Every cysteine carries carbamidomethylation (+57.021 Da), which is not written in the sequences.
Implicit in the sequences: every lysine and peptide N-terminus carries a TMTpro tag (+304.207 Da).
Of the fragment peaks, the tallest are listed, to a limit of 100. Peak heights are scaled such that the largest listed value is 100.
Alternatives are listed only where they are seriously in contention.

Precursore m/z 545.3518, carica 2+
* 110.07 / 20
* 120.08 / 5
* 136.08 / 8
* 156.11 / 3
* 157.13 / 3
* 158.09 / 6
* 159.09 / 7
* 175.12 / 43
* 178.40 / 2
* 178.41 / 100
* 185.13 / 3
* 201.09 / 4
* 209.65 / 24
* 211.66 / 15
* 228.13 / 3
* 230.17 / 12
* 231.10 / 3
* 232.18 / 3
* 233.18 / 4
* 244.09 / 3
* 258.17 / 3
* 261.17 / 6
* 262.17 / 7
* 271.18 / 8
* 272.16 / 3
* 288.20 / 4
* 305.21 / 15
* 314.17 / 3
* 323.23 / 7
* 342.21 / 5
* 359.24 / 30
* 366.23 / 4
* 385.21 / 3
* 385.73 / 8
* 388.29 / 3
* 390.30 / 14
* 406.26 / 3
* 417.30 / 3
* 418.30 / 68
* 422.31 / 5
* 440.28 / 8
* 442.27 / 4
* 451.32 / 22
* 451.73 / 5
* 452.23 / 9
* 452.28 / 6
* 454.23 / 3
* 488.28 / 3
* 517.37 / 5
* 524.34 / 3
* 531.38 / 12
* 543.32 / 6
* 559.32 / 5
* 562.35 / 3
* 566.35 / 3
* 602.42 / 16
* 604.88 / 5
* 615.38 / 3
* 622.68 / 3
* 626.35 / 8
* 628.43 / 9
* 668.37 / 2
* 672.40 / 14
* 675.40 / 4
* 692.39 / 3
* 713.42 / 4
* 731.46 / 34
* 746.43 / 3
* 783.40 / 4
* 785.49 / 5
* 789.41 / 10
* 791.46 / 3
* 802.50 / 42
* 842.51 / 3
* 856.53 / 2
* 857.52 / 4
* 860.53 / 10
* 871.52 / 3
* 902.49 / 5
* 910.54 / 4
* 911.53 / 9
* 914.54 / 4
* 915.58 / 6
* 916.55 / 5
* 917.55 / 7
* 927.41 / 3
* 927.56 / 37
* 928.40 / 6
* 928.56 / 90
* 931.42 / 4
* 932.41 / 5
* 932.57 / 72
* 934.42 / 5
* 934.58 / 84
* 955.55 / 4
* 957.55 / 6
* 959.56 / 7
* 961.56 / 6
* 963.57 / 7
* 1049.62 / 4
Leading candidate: ILAEAIR (0.99)
Formula: C43[13C]7H89N11[15N]2O13 | Error: +1.1 ppm | Explained intensity: 29% | Cleavages seen: 6 of 6 | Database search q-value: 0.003
Peak assignments: y1 = 175.12; y2 = 288.20; y3 = 359.24; y4 = 488.28; y5 = 559.32; y6 = 672.40; b1 = 418.30; b2 = 531.38; b3 = 602.42; b4 = 731.46; b5 = 802.50; b6 = 915.58; y1-NH3 = 158.09; y2-NH3 = 271.18; y3-NH3 = 342.21; a1 = 390.30; LAE internal = 314.17; LAEA internal = 385.21; whole tag = 305.21

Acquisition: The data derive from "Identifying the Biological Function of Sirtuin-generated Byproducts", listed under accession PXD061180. Source species: Homo sapiens. The sample: strain: HCT116; material: cell lysate; extract: soluble fraction after 48-58 °C heat gradient; multiplexed treatments: water control, O-acetyl-ADP-ribose, ADP-ribose, nicotinamide, NAD, AMP (1 mM each). Proteins were digested with trypsin. Run on Orbitrap Fusion Lumos, fragmented with HCD.